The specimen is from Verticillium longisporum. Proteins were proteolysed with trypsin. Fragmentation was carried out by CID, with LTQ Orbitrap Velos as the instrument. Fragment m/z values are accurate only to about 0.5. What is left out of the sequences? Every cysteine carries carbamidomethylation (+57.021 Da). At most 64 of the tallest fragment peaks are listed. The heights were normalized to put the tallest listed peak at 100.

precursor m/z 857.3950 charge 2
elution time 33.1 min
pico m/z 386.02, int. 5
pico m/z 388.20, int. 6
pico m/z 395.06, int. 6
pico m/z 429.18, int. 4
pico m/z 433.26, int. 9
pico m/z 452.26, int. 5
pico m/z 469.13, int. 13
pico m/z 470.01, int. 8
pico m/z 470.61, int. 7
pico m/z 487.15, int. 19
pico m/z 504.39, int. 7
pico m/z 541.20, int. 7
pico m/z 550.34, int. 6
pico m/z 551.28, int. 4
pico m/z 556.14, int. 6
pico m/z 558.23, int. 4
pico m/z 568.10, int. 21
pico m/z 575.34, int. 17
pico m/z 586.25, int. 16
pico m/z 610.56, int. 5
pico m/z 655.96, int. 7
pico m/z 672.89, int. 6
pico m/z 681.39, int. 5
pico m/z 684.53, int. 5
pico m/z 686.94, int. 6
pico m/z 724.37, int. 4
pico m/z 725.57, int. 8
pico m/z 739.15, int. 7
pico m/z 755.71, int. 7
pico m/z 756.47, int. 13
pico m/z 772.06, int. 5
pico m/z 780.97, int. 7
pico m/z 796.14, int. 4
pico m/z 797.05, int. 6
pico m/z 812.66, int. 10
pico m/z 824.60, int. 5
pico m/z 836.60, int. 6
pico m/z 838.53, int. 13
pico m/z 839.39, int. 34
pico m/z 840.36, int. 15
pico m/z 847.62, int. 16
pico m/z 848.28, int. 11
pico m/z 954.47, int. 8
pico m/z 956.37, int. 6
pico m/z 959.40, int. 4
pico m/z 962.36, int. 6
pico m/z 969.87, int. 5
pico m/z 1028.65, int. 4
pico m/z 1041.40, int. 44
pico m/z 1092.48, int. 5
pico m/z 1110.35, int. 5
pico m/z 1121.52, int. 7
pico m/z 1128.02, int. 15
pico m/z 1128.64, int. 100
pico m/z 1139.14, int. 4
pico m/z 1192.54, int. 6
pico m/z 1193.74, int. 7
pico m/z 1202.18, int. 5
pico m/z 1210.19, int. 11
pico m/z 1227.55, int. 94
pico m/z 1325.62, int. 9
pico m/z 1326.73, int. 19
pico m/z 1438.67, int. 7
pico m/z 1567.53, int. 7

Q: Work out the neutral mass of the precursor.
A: M = (m/z − 1.00728) × 2 = 1712.775 Da.

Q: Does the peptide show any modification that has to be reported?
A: None to report.

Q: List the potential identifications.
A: SDGQVVSSDTYADLEK - 99%

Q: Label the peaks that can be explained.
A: b4 at 388.20, b5-H2O at 469.13, b5 at 487.15, y4 at 504.39, b6-H2O at 568.10, y5 at 575.34, b6 at 586.25, y14^2+ at 756.47, y7 at 839.39, y7 M+1 at 840.36, parent-H2O^2+ at 848.28, y8 at 954.47, b10-NH3 at 959.40, y9 at 1041.40, y10-H2O at 1110.35, b11-H2O at 1121.52, y10 at 1128.64, b12-H2O at 1192.54, y11 at 1227.55, b13 at 1325.62, y12 at 1326.73, b14 at 1438.67, b15 at 1567.53